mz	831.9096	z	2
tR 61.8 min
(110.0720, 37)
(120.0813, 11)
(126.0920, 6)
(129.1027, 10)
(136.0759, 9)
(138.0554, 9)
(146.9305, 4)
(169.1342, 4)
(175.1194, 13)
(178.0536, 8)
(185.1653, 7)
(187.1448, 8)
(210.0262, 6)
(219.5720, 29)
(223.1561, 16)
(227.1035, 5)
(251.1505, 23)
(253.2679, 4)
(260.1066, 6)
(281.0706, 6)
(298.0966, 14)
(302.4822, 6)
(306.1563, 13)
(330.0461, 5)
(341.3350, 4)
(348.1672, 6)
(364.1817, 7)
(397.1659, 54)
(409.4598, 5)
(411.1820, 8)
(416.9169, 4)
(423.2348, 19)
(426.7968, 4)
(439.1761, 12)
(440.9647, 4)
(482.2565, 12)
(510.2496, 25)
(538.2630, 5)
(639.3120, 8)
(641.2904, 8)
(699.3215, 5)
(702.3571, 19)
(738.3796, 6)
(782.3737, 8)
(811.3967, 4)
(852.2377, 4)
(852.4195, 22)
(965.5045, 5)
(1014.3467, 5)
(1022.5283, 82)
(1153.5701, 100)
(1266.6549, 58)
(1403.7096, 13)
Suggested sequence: VC[Carbamidomethyl]HLMGINVTDFTR (prob. 99%)
PTMs: carbamidomethylation on C2 | Formula: C71H115N21O21S2 | Theoretical neutral mass: 1661.8018 Da | Matched intensity: 74% | Backbone bonds with an ion: 12 of 13 | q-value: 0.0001 | Protein match: Myosin-11 (MYH11, P35749) | Species: Homo sapiens | Residues the ladder does not order: F12-T13
Identified fragments: 110.0720 is H immonium | 120.0813 is F immonium | 175.1194 is y1 | 223.1561 is internal HL-28 | 251.1505 is internal HL | 260.1066 is b2 | 298.0966 is internal C[Carbamidomethyl]H | 397.1659 is b3 | 411.1820 is internal C[Carbamidomethyl]HL | 423.2348 is y3 | 482.2565 is a4 | 510.2496 is b4 | 538.2630 is y4 | 639.3120 is y5 | 641.2904 is b5 | 702.3571 is y12^2+ | 738.3796 is y6 | 782.3737 is y13^2+ | 811.3967 is b7 | 852.4195 is y7 | 965.5045 is y8 | 1022.5283 is y9 | 1153.5701 is y10 | 1266.6549 is y11 | 1403.7096 is y12

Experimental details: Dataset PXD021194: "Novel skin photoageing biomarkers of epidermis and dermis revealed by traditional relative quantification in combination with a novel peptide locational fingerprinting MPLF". The sample was prepared from Homo sapiens. Protein cleavage by trypsin. Instrument used: Q Exactive.